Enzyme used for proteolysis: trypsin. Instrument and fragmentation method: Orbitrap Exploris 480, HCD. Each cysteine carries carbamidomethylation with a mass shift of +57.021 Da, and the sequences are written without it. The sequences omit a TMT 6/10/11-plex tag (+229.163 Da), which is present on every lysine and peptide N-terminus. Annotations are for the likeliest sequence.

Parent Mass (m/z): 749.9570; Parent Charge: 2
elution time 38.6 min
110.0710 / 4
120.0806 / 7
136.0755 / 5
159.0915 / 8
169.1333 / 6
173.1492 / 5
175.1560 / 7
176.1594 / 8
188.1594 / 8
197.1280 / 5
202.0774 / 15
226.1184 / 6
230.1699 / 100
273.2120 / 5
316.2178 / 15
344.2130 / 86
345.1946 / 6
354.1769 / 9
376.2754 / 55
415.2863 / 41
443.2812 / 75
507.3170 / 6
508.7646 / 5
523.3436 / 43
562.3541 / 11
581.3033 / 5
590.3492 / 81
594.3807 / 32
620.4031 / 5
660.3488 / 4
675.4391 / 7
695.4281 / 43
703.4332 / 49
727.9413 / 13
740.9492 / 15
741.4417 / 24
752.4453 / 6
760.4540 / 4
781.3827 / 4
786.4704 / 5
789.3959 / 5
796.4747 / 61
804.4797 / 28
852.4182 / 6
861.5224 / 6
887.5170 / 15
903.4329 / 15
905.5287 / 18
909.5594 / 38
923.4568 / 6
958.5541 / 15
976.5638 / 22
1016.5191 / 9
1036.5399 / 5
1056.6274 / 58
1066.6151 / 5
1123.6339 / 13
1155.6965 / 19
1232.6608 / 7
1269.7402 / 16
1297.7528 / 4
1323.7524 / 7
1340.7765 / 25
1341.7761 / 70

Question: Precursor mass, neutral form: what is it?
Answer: That works out to 1497.899 Da: (m/z − 1.00728) × 2.

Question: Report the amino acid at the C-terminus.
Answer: Lysine (K).

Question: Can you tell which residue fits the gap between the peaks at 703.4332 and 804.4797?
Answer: The interval measures 101.0465 and matches threonine (T), residue mass 101.0477.

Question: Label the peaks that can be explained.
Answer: [(376.2754, "y(1) +K"), (523.3436, "y(2) +F"), (594.3807, "y(3) +A"), (695.4281, "y(4) +T"), (796.4747, "y(5) +T"), (909.5594, "y(6) +L"), (1056.6274, "y(7) +F"), (1155.6965, "y(8) +V"), (344.2130, "b(1) +N"), (443.2812, "b(2) +V"), (590.3492, "b(3) +F"), (703.4332, "b(4) +L"), (804.4797, "b(5) +T"), (905.5287, "b(6) +T"), (976.5638, "b(7) +A"), (1123.6339, "b(8) +F"), (786.4704, "b(5)-H2O"), (887.5170, "b(6)-H2O"), (958.5541, "b(7)-H2O"), (316.2178, "a(1)"), (415.2863, "a(2)"), (562.3541, "a(3)"), (675.4391, "a(4)"), (740.9492, "parent-H2O++"), (741.4417, "parent-NH3++"), (120.0806, "imm(F)"), (230.1699, "cleaved tag")]

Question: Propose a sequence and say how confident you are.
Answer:
#1 NVFLTTAFK | 0.99

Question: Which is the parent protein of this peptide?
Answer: RsmB/NOP family class I SAM-dependent RNA methyltransferase (EG352_20075, A0A1Z3W8M2, Chryseobacterium indologenes), residues 194 to 202 (other genes whose proteins hold it: 4).

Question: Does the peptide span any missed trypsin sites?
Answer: There are none.

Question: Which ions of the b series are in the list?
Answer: b1, b2, b3, b4, b5, b6, b7 and b8.

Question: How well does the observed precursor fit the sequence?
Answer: m/z (calc) = 749.9553; error = +2.2 ppm.